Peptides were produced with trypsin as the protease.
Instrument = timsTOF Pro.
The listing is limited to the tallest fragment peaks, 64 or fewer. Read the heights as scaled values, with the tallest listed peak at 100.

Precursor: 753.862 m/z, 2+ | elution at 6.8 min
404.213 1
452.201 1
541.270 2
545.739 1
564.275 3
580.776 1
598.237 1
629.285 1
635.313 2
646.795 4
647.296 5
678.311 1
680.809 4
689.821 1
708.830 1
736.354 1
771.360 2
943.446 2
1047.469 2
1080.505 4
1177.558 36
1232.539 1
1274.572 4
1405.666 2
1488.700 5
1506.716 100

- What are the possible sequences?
  TLDPHATTEHEQK
Estimated probability: 99%

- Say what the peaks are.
    404.213 y3
  541.270 y4
  564.275 b5
  635.313 b6
  646.795 y11(2+)
  647.296 y11(2+) isotope
  680.809 b12(2+)
  736.354 b7
  771.360 y6
  943.446 y8
  1080.505 y9
  1177.558 y10
  1274.572 y11-18
  1405.666 y12
  1506.716 precursor

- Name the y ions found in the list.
  y3, y4, y6, y8, y9, y10, y11 and y12.